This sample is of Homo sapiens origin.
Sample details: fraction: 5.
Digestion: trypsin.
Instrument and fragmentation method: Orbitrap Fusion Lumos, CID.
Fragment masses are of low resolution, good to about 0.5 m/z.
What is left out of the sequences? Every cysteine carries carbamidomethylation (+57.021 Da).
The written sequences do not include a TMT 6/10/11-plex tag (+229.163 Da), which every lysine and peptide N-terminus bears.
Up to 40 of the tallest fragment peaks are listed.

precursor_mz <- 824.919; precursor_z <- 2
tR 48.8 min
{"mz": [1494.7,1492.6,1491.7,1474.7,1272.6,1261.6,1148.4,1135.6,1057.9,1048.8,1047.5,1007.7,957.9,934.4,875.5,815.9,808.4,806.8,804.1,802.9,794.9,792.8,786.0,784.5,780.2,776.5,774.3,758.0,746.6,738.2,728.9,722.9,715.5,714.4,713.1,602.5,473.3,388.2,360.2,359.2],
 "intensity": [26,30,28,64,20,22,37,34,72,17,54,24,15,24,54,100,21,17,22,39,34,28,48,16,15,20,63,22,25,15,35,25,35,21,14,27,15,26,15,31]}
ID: GTLTLCPYHSDR (prob. 99%)
Chemical formula: C68[13C]4H114N19[15N]O22S | Matched intensity: 48% | From protein: 26S proteasome non-ATPase regulatory subunit 2 (PSMD2, Q13200) | Protein positions: 774-785 | Organism: Homo sapiens | Order taken from the database: G1-T2, P7-Y8, S10-D11
Peak annotations: {"y3-H2O+": 359.2, "b2+": 388.2, "a3+": 473.3, "b4+": 602.5, "b5+": 715.5, "y6+": 774.3, "prec-H2O++": 815.9, "b6+": 875.5, "y7+": 934.4, "y8+": 1047.5, "b8+": 1135.6, "y9+": 1148.4, "y10+": 1261.6, "b9+": 1272.6, "b11+": 1474.7}